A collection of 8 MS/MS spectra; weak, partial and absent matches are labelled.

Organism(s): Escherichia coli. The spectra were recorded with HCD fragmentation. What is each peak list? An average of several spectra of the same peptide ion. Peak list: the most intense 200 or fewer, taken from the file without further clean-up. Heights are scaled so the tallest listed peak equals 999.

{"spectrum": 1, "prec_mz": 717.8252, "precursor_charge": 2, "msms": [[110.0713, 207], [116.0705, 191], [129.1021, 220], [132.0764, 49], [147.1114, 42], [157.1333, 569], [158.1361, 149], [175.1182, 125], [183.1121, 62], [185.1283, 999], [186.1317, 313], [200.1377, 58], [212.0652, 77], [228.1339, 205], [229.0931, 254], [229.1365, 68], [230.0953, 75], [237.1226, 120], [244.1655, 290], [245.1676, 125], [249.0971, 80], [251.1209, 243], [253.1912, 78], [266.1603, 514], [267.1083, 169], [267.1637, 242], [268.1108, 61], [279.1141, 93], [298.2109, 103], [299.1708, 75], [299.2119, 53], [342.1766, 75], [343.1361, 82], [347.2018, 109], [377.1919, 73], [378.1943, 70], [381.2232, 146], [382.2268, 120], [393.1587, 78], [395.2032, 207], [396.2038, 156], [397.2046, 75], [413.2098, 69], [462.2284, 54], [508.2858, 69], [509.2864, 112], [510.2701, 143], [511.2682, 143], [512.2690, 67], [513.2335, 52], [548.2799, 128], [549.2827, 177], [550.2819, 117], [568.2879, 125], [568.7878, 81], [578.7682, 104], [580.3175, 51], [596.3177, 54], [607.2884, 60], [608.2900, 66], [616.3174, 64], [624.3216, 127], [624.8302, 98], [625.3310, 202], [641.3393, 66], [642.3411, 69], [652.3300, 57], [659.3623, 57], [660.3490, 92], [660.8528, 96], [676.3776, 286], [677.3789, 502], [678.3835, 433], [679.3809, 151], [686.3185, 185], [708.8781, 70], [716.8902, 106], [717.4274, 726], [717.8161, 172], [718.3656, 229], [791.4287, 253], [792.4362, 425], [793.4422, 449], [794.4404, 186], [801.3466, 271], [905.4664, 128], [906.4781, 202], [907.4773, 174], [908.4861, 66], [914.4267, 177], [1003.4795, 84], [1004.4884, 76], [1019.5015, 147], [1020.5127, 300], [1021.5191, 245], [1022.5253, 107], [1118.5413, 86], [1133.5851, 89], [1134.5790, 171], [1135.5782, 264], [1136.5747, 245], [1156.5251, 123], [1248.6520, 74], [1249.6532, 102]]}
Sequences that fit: {"MFNQLDSHDTAR": "99%"}
PTMs: none; Bond coverage: 8 of 11; Protein's organism: Escherichia coli
Labelled peaks: imm H = 110.0713; y1 = 175.1182; a2 = 251.1209; b2 = 279.1141; y3 = 347.2018; b3 = 393.1587; y4 = 462.2284; y9-NH3(2+) = 513.2335; y10(2+) = 578.7682; y6 = 686.3185; prec(2+) = 717.8161; y7 = 801.3466; y8 = 914.4267; y10 = 1156.5251

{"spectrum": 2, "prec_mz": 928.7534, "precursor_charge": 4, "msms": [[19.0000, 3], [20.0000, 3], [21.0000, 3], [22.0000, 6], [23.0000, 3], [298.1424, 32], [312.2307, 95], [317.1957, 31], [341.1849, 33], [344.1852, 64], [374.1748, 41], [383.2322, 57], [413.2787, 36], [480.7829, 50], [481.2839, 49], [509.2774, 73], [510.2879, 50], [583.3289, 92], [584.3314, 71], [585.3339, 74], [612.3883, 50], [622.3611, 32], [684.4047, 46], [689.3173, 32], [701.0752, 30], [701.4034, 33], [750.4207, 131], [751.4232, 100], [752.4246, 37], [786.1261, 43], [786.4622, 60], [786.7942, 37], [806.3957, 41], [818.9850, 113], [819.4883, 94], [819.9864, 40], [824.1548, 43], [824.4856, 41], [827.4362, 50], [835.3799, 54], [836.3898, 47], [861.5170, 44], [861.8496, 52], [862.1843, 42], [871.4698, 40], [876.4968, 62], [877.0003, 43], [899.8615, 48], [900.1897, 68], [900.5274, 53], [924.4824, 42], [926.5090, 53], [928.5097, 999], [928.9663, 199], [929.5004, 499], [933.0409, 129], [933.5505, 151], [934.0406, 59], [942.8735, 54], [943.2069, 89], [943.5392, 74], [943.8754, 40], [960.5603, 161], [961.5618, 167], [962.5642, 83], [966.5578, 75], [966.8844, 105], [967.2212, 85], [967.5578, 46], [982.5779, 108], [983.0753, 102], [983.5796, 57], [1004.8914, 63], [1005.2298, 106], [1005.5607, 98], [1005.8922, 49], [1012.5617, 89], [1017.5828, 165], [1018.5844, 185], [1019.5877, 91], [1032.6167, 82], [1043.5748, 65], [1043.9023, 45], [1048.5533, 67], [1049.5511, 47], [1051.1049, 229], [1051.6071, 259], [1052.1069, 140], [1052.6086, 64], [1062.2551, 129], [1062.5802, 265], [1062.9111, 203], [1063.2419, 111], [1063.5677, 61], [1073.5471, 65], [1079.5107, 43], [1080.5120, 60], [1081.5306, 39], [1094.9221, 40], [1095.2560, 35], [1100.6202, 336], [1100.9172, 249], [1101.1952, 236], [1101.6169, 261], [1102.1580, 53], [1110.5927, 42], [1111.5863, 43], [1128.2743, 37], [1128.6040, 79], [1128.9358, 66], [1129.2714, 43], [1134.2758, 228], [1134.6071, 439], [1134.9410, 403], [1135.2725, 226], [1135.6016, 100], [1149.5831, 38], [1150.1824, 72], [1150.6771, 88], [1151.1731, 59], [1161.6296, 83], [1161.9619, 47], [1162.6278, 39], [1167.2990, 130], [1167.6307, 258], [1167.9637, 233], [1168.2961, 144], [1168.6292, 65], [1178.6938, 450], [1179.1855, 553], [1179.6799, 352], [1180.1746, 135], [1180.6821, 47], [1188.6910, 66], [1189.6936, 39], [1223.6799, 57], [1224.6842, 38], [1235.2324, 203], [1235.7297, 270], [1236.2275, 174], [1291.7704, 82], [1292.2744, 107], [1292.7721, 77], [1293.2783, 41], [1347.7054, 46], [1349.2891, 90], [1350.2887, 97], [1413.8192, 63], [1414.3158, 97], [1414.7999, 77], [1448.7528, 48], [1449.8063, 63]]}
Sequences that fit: {"LVVTDGDDAEDLLGVVHVIDLLQQSLRGEPLNLR": "99%"}
PTMs: none; Bond coverage: 19 of 33; Protein's organism: Escherichia coli
Labelled peaks: b3 = 312.2307; b4 = 413.2787; b6 = 585.3339; y5 = 612.3883; y16(3+) = 622.3611; y18(3+) = 701.0752; y18(3+) iso1 = 701.4034; y21(3+) = 786.1261; y21(3+) iso1 = 786.4622; y21(3+) iso2 = 786.7942; y14(2+) = 818.9850; y14(2+) iso1 = 819.4883; y14(2+) iso2 = 819.9864; y23(3+) = 861.5170; y23(3+) iso1 = 861.8496; y23(3+) iso2 = 862.1843; y15(2+) = 876.4968; y15(2+) iso1 = 877.0003; y24(3+) = 899.8615; y24(3+) iso1 = 900.1897; y24(3+) iso2 = 900.5274; b18(2+) = 924.4824; y16(2+) = 933.0409; y16(2+) iso1 = 933.5505; y16(2+) iso2 = 934.0406; y25(3+) = 942.8735; y25(3+) iso1 = 943.2069; y25(3+) iso2 = 943.5392; y25(3+) iso3 = 943.8754; y26(3+) = 966.5578; y26(3+) iso1 = 966.8844; y26(3+) iso2 = 967.2212; y26(3+) iso3 = 967.5578; y17(2+) = 982.5779; y17(2+) iso1 = 983.0753; y17(2+) iso2 = 983.5796; y27(3+) = 1004.8914; y27(3+) iso1 = 1005.2298; y27(3+) iso2 = 1005.5607; y27(3+) iso3 = 1005.8922; y18(2+) = 1051.1049; y18(2+) iso1 = 1051.6071; y18(2+) iso2 = 1052.1069; y18(2+) iso3 = 1052.6086; y29(3+) = 1062.2551; y29(3+) iso1 = 1062.5802; y29(3+) iso2 = 1062.9111; y29(3+) iso3 = 1063.2419; y31(3+) = 1134.2758; y31(3+) iso1 = 1134.6071; y31(3+) iso2 = 1134.9410; y31(3+) iso3 = 1135.2725; y20(2+) = 1150.1824; y20(2+) iso1 = 1150.6771; y20(2+) iso2 = 1151.1731; y32(3+) = 1167.2990; y32(3+) iso1 = 1167.6307; y32(3+) iso2 = 1167.9637; y32(3+) iso3 = 1168.2961; y21(2+) = 1178.6938; y21(2+) iso1 = 1179.1855; y21(2+) iso2 = 1179.6799; y21(2+) iso3 = 1180.1746; y22(2+) = 1235.2324; y22(2+) iso1 = 1235.7297; y22(2+) iso2 = 1236.2275; y23(2+) = 1291.7704; y23(2+) iso1 = 1292.2744; y23(2+) iso2 = 1292.7721; y23(2+) iso3 = 1293.2783; y24(2+) = 1349.2891; y25(2+) = 1413.8192; y25(2+) iso1 = 1414.3158; y25(2+) iso2 = 1414.7999

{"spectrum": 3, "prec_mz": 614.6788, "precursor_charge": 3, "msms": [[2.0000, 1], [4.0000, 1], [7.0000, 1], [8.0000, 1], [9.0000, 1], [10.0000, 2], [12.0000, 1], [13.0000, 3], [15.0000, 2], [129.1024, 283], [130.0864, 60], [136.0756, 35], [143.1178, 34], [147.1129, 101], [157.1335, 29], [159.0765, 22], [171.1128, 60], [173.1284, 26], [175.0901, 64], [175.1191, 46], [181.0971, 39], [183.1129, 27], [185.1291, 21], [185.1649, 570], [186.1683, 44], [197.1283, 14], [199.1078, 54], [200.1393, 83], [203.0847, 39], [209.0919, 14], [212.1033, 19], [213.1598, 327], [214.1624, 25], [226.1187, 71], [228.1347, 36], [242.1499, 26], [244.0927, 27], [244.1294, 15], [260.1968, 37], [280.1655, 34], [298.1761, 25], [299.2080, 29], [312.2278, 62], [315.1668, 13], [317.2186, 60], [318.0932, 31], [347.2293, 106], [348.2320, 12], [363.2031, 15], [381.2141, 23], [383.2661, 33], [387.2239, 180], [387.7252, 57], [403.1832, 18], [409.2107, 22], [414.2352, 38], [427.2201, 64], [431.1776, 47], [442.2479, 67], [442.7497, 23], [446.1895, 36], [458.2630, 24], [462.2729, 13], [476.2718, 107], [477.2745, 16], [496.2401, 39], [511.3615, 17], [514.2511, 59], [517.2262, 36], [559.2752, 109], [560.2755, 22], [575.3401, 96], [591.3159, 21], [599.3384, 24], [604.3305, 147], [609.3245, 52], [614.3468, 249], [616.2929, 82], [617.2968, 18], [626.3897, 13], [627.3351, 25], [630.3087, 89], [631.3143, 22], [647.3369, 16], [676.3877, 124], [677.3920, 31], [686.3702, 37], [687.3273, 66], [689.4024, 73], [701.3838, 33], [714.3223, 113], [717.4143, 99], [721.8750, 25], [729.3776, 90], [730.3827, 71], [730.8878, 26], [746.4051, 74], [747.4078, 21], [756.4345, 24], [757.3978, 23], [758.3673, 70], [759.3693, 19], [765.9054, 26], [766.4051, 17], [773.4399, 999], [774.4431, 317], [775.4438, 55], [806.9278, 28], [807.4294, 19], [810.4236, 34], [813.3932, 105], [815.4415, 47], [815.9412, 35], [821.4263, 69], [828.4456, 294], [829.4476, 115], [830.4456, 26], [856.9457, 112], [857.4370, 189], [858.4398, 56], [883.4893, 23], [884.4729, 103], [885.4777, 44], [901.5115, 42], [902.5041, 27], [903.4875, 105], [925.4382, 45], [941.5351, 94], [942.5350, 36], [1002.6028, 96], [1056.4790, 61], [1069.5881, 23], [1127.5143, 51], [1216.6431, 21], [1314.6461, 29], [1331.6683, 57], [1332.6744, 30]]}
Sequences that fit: {"LVVAKN(+0.98)SDIQPTVESLK": "99%"}
PTMs: deamidation on N6; Bond coverage: 14 of 16; Protein's organism: Escherichia coli
Labelled peaks: y1-H2O = 129.1024; y1-NH3 = 130.0864; int. VA-CO = 143.1178; y1 = 147.1129; int. VA = 171.1128; int. PT-H2O = 181.0971; a2 = 185.1649; a2 iso1 = 186.1683; int. PT = 199.1078; int. AK = 200.1393; b2 = 213.1598; b2 iso1 = 214.1624; int. QP = 226.1187; int. IQ = 242.1499; int. KN(+0.98) = 244.1294; y2 = 260.1968; int. PTV-H2O = 280.1655; int. PTV = 298.1761; int. VAK = 299.2080; b3 = 312.2278; int. AKN(+0.98) = 315.1668; int. N(+0.98)SD = 318.0932; y3 = 347.2293; y3 iso1 = 348.2320; b4 = 383.2661; y7(2+) = 387.2239; y7(2+) iso1 = 387.7252; int. VAKN(+0.98) = 414.2352; int. PTVE = 427.2201; int. N(+0.98)SDI = 431.1776; y8-H2O(2+) = 442.2479; y8-H2O(2+) iso1 = 442.7497; int. KN(+0.98)SD = 446.1895; y4-H2O = 458.2630; y4 = 476.2718; y4 iso1 = 477.2745; b5 = 511.3615; int. PTVES = 514.2511; y5 = 575.3401; b6 = 626.3897; int. PTVESL = 627.3351; y6 = 676.3877; y6 iso1 = 677.3920; y13-NH3(2+) = 721.8750; y14-NH3(2+) = 757.3978; y14(2+) = 765.9054; y14(2+) iso1 = 766.4051; y7 = 773.4399; y7 iso1 = 774.4431; y7 iso2 = 775.4438; y15-NH3(2+) = 806.9278; y15-NH3(2+) iso1 = 807.4294; y15(2+) = 815.4415; y15(2+) iso1 = 815.9412; b8 = 828.4456; b8 iso1 = 829.4476; b8 iso2 = 830.4456; y8-H2O = 883.4893; y8-NH3 = 884.4729; y8-NH3 iso1 = 885.4777; b9 = 941.5351; b9 iso1 = 942.5350; b10 = 1069.5881; y11 = 1216.6431; y12-NH3 = 1314.6461; y12 = 1331.6683; y12 iso1 = 1332.6744

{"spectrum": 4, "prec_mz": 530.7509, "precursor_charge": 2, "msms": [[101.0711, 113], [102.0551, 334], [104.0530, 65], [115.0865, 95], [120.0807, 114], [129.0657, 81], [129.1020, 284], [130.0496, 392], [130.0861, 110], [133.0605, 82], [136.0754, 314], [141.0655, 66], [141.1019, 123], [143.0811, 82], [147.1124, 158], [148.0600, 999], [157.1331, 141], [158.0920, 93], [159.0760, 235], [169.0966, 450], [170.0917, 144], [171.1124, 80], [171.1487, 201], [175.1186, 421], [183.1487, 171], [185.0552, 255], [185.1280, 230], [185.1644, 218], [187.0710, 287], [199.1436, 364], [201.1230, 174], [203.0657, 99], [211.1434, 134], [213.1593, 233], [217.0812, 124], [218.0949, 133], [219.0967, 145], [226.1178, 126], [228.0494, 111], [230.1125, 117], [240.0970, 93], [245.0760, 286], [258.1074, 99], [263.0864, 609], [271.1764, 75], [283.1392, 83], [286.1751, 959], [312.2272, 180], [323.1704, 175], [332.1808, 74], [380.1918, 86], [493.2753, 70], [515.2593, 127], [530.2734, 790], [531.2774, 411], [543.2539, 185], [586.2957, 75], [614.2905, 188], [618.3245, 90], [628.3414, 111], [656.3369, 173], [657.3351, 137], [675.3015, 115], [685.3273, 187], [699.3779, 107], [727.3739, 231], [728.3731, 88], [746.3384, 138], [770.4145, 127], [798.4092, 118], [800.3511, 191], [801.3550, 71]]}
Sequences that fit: {"LPPQGYAADE": "99%"}
PTMs: none; Bond coverage: 6 of 9; Protein's organism: Escherichia coli
Labelled peaks: imm Q = 101.0711; imm E = 102.0551; y1-H2O = 130.0496; imm Y = 136.0754; y1 = 148.0600; a2 = 183.1487; b2 = 211.1434; y2-H2O = 245.0760; int. AAD = 258.1074; y2 = 263.0864; int. PQG = 283.1392; int. PPQ = 323.1704; int. PPQG = 380.1918; b5 = 493.2753; int. PPQGY = 543.2539; int. PPQGYA = 614.2905; a6 = 628.3414; b6 = 656.3369; b6 iso1 = 657.3351; a7 = 699.3779; b7 = 727.3739; b7 iso1 = 728.3731; a8 = 770.4145; b8 = 798.4092

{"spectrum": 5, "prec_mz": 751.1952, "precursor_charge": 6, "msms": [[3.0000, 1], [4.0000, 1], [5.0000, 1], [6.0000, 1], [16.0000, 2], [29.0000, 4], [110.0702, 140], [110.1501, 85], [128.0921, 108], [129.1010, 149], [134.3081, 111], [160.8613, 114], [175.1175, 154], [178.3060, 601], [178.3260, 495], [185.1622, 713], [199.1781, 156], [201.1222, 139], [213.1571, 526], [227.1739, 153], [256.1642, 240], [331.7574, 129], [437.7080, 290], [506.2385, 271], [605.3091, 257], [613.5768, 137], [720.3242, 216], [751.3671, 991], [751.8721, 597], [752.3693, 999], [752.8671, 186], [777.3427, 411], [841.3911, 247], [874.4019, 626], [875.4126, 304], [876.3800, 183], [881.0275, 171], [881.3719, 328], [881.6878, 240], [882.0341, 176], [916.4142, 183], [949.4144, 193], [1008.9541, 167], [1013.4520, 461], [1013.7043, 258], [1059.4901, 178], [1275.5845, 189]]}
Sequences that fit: {"LVIQELQQTEKPDIIIAATHM(+15.99)GHYDN(+0.98)GEHGSNAPGDVEMAR": "55%", "something unlisted": "45%"}
Labelled peaks: imm H = 110.0702; y1 = 175.1175; a2 = 185.1622; int. II-CO = 199.1781; b2 = 213.1571; int. II = 227.1739; int. IAA = 256.1642; y8(2+) = 437.7080; y4 = 506.2385; y5 = 605.3091; y6 = 720.3242; y7 = 777.3427; y8 = 874.4019; y8 iso1 = 875.4126; y25(3+) = 881.0275; y25(3+) iso1 = 881.3719; y10 = 1059.4901

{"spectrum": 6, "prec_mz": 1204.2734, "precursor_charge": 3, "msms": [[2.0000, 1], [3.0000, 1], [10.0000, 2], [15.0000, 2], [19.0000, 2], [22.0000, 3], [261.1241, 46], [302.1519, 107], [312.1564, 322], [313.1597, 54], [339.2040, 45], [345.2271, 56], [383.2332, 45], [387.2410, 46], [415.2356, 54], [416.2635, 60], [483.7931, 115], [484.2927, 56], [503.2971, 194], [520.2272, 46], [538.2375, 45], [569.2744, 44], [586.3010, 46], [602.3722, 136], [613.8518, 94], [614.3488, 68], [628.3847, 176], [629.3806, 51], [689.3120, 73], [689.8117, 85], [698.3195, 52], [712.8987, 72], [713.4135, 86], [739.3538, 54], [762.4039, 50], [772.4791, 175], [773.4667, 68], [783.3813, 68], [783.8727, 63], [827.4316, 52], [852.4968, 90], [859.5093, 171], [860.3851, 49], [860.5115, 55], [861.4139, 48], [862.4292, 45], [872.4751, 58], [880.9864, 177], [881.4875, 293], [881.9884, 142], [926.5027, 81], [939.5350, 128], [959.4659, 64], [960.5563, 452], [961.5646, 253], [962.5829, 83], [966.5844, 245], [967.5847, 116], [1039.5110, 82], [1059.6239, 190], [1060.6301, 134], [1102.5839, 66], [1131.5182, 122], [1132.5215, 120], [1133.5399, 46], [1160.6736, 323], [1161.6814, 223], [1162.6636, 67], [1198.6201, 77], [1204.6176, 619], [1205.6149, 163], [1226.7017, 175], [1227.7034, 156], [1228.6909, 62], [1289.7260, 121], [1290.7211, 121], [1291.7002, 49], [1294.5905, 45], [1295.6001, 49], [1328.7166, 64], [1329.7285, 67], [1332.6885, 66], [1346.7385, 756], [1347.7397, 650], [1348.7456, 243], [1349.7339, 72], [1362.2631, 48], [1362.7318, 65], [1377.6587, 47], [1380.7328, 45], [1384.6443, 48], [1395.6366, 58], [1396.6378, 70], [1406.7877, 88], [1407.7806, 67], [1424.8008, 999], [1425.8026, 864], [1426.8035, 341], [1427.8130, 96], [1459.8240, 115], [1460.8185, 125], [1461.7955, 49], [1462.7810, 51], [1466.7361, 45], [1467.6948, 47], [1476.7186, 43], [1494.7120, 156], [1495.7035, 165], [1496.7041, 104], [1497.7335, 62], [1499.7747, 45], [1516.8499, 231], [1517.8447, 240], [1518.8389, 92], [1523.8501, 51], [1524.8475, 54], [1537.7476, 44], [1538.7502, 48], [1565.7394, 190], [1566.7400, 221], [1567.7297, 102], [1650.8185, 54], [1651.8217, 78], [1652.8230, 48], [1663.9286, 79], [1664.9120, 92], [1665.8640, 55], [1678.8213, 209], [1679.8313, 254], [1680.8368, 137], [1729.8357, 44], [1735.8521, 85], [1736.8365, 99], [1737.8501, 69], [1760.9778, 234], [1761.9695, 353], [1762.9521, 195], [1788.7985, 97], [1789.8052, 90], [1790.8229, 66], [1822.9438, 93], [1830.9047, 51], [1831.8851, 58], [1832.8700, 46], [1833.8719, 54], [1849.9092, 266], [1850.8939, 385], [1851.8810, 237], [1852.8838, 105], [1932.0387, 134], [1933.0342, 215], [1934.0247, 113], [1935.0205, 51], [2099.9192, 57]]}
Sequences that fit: {"MADSDALRVGDYTVAIGN(+0.98)PFGLGETVTSGIVSALGR": "99%"}
PTMs: deamidation on N18; Bond coverage: 23 of 35; Protein's organism: Escherichia coli
Labelled peaks: int. PFG = 302.1519; y3 = 345.2271; int. PFGL = 415.2356; y4 = 416.2635; y5 = 503.2971; y6 = 602.3722; b13-H2O(2+) = 689.3120; b13-NH3(2+) = 689.8117; b13(2+) = 698.3195; b14-NH3(2+) = 739.3538; y8 = 772.4791; b15(2+) = 783.3813; b15(2+) iso1 = 783.8727; y9 = 859.5093; y9 iso1 = 860.5115; y18-NH3(2+) = 872.4751; y18(2+) = 880.9864; y18(2+) iso1 = 881.4875; y18(2+) iso2 = 881.9884; b9 = 959.4659; y10 = 960.5563; y10 iso1 = 961.5646; y10 iso2 = 962.5829; y11 = 1059.6239; y11 iso1 = 1060.6301; b11 = 1131.5182; b11 iso1 = 1132.5215; b11 iso2 = 1133.5399; y12 = 1160.6736; y12 iso1 = 1161.6814; prec-NH3(3+) = 1198.6201; y13 = 1289.7260; y13 iso1 = 1290.7211; b12 = 1294.5905; b12 iso1 = 1295.6001; y14-H2O = 1328.7166; y14-NH3 = 1329.7285; y14 = 1346.7385; y14 iso1 = 1347.7397; y14 iso2 = 1348.7456; y14 iso3 = 1349.7339; b13 = 1395.6366; b13 iso1 = 1396.6378; y15 = 1459.8240; y15 iso1 = 1460.8185; b14 = 1494.7120; b14 iso1 = 1495.7035; b14 iso2 = 1496.7041; y16 = 1516.8499; y16 iso1 = 1517.8447; y16 iso2 = 1518.8389; a15 = 1537.7476; a15 iso1 = 1538.7502; b15 = 1565.7394; b15 iso1 = 1566.7400; b15 iso2 = 1567.7297; a16 = 1650.8185; a16 iso1 = 1651.8217; a16 iso2 = 1652.8230; y17 = 1663.9286; y17 iso1 = 1664.9120; b16 = 1678.8213; b16 iso1 = 1679.8313; b16 iso2 = 1680.8368; b17 = 1735.8521; b17 iso1 = 1736.8365; b17 iso2 = 1737.8501; y18 = 1760.9778; y18 iso1 = 1761.9695; y18 iso2 = 1762.9521; b18 = 1850.8939; b18 iso1 = 1851.8810; b18 iso2 = 1852.8838; y20 = 1933.0342; y20 iso1 = 1934.0247; y20 iso2 = 1935.0205

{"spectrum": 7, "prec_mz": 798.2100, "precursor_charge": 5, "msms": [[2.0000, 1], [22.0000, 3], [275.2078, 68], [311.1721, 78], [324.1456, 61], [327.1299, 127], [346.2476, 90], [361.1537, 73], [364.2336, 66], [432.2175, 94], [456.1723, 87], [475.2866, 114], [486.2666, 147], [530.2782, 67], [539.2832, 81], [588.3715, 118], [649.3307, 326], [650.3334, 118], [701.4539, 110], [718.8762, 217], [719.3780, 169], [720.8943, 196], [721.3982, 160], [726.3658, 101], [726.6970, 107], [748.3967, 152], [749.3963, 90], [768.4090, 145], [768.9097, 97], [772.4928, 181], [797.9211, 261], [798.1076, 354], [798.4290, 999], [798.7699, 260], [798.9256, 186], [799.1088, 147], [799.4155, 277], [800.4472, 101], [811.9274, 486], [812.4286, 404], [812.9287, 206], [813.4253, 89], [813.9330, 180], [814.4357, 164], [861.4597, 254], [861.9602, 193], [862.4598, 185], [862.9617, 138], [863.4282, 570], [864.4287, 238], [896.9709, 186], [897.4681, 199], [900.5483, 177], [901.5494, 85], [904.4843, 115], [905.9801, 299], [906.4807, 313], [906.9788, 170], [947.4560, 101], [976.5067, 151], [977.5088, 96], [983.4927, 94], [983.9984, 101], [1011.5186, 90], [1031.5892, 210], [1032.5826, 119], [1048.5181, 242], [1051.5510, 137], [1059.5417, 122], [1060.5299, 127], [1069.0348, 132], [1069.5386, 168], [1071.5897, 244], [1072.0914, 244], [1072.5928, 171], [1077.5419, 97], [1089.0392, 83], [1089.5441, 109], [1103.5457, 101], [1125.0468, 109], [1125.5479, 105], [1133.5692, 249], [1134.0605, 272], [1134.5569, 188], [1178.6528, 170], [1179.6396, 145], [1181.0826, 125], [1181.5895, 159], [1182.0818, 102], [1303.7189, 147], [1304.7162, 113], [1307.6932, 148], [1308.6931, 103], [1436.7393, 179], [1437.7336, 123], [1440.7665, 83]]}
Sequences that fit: {"LRTDYVDLTLIHWPSPNDEVSVEEFMQALLEAKK": "99%"}
PTMs: none; Bond coverage: 26 of 33; Protein's organism: Escherichia coli
Labelled peaks: y2 = 275.2078; int. HW = 324.1456; int. PND = 327.1299; y3 = 346.2476; int. LIH = 364.2336; b7(2+) = 432.2175; int. PNDE = 456.1723; y4 = 475.2866; b4 = 486.2666; b9-H2O(2+) = 530.2782; b9(2+) = 539.2832; y5 = 588.3715; b5 = 649.3307; b5 iso1 = 650.3334; y6 = 701.4539; y12(2+) = 718.8762; y12(2+) iso1 = 719.3780; b12(2+) = 720.8943; b12(2+) iso1 = 721.3982; y19(3+) = 726.3658; y19(3+) iso1 = 726.6970; b6 = 748.3967; b6 iso1 = 749.3963; y13(2+) = 768.4090; y13(2+) iso1 = 768.9097; y7 = 772.4928; y14(2+) = 811.9274; y14(2+) iso1 = 812.4286; y14(2+) iso2 = 812.9287; y14(2+) iso3 = 813.4253; y15(2+) = 861.4597; y15(2+) iso1 = 861.9602; y15(2+) iso2 = 862.4598; y15(2+) iso3 = 862.9617; b7 = 863.4282; b7 iso1 = 864.4287; b15-H2O(2+) = 896.9709; b15-H2O(2+) iso1 = 897.4681; y8 = 900.5483; y8 iso1 = 901.5494; b15(2+) = 905.9801; b15(2+) iso1 = 906.4807; b15(2+) iso2 = 906.9788; b8 = 976.5067; b8 iso1 = 977.5088; y17(2+) = 983.4927; y17(2+) iso1 = 983.9984; b17(2+) = 1011.5186; y9 = 1031.5892; y9 iso1 = 1032.5826; b9-H2O = 1059.5417; b9-NH3 = 1060.5299; b18(2+) = 1069.0348; b18(2+) iso1 = 1069.5386; b9 = 1077.5419; y19(2+) = 1089.0392; y19(2+) iso1 = 1089.5441; b19-NH3(2+) = 1125.0468; b19-NH3(2+) iso1 = 1125.5479; b19(2+) = 1133.5692; b19(2+) iso1 = 1134.0605; b19(2+) iso2 = 1134.5569; y10 = 1178.6528; y10 iso1 = 1179.6396; y21(2+) = 1181.0826; y21(2+) iso1 = 1181.5895; y21(2+) iso2 = 1182.0818; b11 = 1303.7189; b11 iso1 = 1304.7162; y11 = 1307.6932; y11 iso1 = 1308.6931; y12 = 1436.7393; y12 iso1 = 1437.7336; b12 = 1440.7665

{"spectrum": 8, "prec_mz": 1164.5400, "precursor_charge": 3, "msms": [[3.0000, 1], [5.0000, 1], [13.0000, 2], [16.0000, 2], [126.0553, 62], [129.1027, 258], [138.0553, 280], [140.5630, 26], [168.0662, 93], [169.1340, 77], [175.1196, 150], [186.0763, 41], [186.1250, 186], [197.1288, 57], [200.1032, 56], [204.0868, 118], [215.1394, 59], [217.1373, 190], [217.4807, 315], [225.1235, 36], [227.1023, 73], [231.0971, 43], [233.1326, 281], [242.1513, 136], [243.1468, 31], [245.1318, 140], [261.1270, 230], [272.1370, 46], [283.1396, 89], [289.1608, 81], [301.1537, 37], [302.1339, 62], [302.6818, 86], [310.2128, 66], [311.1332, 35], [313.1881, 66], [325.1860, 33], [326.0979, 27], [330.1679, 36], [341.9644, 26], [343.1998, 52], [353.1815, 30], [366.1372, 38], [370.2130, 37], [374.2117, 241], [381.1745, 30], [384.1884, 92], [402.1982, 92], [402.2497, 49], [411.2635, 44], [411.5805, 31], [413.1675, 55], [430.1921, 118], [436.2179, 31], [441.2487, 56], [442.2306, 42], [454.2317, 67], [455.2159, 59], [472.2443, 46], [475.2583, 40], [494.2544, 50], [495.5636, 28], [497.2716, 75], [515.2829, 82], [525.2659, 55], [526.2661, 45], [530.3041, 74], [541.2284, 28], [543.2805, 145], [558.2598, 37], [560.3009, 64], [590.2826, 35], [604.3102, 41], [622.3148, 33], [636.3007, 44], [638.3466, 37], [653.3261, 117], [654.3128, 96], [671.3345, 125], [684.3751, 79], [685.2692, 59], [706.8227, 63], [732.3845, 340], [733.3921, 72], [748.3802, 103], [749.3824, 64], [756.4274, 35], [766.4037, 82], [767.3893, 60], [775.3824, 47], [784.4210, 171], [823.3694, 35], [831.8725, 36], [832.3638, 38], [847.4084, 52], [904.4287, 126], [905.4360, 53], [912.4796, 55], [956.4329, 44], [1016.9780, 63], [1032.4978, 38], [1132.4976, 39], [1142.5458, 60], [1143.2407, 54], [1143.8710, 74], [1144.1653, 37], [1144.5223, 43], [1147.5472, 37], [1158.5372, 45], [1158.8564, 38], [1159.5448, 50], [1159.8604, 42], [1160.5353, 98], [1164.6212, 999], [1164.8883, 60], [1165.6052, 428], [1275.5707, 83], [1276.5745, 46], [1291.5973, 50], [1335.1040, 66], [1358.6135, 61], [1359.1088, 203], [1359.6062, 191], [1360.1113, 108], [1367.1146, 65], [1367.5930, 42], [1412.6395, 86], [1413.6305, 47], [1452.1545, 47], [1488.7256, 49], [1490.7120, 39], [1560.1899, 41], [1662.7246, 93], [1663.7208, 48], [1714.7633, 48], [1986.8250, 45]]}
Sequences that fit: {"M(+15.99)ILTDGKPEIDDDTGLVSYHDQQGN(+0.98)AMQINR": "99%"}
PTMs: oxidation on M1 and deamidation on N25; Bond coverage: 18 of 30; Protein's organism: Escherichia coli
Labelled peaks: y1 = 175.1196; b2-CH4SO = 197.1288; a2 = 233.1326; b2 = 261.1270; y2-NH3 = 272.1370; y2 = 289.1608; int. DGK = 301.1537; b3-CH4SO = 310.2128; int. LTD = 330.1679; b3 = 374.2117; int. TDGK = 402.1982; y3 = 402.2497; b4-CH4SO = 411.2635; int. PEID = 455.2159; b4 = 475.2583; y4 = 530.3041; b5 = 590.2826; int. PEIDDD = 685.2692; y12(2+) = 706.8227; y6 = 732.3845; y6 iso1 = 733.3921; y14-NH3(2+) = 823.3694; y14(2+) = 831.8725; y14(2+) iso1 = 832.3638; y7 = 847.4084; y8 = 904.4287; y8 iso1 = 905.4360; y18(2+) = 1016.9780; y9 = 1032.4978; prec-H2O(3+) = 1158.5372; prec-NH3(3+) = 1158.8564; y10 = 1160.5353; b11-CH4SO = 1165.6052; y11 = 1275.5707; y11 iso1 = 1276.5745; y24(2+) = 1359.1088; y24(2+) iso1 = 1359.6062; y24(2+) iso2 = 1360.1113; y12 = 1412.6395; y12 iso1 = 1413.6305; y14 = 1662.7246; y14 iso1 = 1663.7208